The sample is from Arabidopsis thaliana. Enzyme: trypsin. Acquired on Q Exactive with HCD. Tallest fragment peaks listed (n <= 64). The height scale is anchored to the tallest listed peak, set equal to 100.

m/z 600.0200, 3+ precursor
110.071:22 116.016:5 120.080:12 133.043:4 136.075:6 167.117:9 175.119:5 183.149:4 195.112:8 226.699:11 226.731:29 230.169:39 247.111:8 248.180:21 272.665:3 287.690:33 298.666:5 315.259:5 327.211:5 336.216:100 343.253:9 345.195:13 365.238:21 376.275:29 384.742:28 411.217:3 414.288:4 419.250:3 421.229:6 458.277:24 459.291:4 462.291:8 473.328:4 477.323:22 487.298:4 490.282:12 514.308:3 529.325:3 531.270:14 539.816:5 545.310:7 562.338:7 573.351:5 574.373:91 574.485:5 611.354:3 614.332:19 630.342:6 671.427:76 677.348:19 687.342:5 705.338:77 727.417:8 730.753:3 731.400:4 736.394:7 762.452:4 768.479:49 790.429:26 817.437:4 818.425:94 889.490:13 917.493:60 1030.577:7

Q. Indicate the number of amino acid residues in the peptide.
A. A total of 12 residues.

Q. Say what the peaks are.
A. 376.275 is y1, 477.323 is y2, 574.373 is y3, 287.690 is y3²⁺, 671.427 is y4, 336.216 is y4²⁺, 768.479 is y5, 384.742 is y5²⁺, 343.253 is b1, 458.277 is b2, 545.310 is b3, 705.338 is b4, 818.425 is b5, 917.493 is b6, 1030.577 is b7, 327.211 is y4-H2O²⁺, 315.259 is a1, 677.348 is a4, 790.429 is a5, 889.490 is a6, 167.117 is internal PP-CO, 195.112 is internal PP, 133.043 is imm(C(cam)), 230.169 is tag ion

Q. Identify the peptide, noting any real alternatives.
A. [+229.1629]-LDSC[+57.0215]LVIPPPTK[+229.1629]
Assignment confidence: very strong